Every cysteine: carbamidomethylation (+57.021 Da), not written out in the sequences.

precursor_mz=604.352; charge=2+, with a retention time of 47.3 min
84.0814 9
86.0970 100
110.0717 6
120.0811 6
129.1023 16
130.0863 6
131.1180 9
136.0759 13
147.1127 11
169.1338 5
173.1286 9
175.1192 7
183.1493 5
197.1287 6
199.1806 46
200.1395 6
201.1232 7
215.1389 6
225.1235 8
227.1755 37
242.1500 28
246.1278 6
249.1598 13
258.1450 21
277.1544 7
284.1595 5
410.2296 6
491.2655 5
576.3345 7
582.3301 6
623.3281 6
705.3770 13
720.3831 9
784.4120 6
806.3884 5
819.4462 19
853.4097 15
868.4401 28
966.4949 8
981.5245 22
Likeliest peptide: LLIYETEAKK (0.99)
PTMs: none | Elemental formula: C56H94N12O17 | Share of listed intensity explained: 61% | Bonds covered: 5 of 9 | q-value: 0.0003 | From protein: RNA-binding protein 25 (RBM25, P49756) | Location: 829-838 | Protein's organism: Homo sapiens | Order not fixed by the main ion series: T6-K9
Peaks accounted for:
- y1 +K, 147.1127
- y5, 576.3345
- y6 +E, 705.3770
- y7 +Y, 868.4401
- y8 +I, 981.5245
- y8 2+, 491.2655
- b2 +LL, 227.1755
- y1-H2O, 129.1023
- y1-NH3, 130.0863
- a2, 199.1806
- int AK, 200.1395
- int IY-CO, 249.1598
- int IY, 277.1544
- imm(K-NH3), 84.0814
- imm(L/I), 86.0970
- imm(Y), 136.0759

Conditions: The sample under study is from Homo sapiens. Recorded for this sample: treatment: bait: biotinylated LINC00955 RNA probe. The peptides come from proteins digested with trypsin. Mass spectrometer Q Exactive HF, fragmentation HCD.